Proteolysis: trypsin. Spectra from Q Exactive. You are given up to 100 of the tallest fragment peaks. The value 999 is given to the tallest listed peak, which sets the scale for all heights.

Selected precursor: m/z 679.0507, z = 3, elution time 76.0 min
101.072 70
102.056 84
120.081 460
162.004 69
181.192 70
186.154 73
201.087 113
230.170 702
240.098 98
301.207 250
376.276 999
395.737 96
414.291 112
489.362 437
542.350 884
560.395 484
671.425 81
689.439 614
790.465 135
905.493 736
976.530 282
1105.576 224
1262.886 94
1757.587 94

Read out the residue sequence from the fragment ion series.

The precursor is at m/z 679.0507, its charge is 3+, and its neutral mass is 2034.130 Da.

Reading from the C-terminal end, the y series starts at water plus a proton (19.018):
y1 376.276: +357.258 = K(+229.16)
y2 489.362: +113.086 = L/I
y3 560.395: +71.033 = A
y4 689.439: +129.044 = E
The last y ion falls 1345.70 short of MH+, which corresponds to an unresolved gap

The b-ion series, read from the N-terminus, with a start of 1.007 (one proton):
b1 301.207: +300.200 = A with the terminal +229.16
b2 414.291: +113.084 = L/I
b3 542.350: +128.059 = Q
b5 790.465: +248.115 = possibly F + T (order not shown)
b6 905.493: +115.028 = D
b7 976.530: +71.037 = A
b8 1105.576: +129.046 = E

Joining the ladders at b 1105.576 and y 689.439: 241.13 = possibly L/I + Q (order not shown)

These steps get as far as [+229.1629]-ALQ[248.115]DAE[241.13]EALK[+229.1629], leaving the gaps open. Mass does not tell L from I, so L stands for either.

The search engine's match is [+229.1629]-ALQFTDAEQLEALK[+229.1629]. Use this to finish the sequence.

- FT: calculated 248.116, observed 248.115
- QL: calculated 241.143, observed 241.13
The peptide's calculated mass is 2034.140 Da.

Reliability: 99%
Identified fragments: immonium Q (101.072) | immonium E (102.056) | immonium F (120.081) | internal AE (201.087) | cleaved tag (230.170) | b1 (301.207) | y1 (376.276) | b2 (414.291) | y2 (489.362) | b3 (542.350) | y3 (560.395) | y4-H2O (671.425) | y4 (689.439) | b5 (790.465) | b6 (905.493) | b7 (976.530) | b8 (1105.576)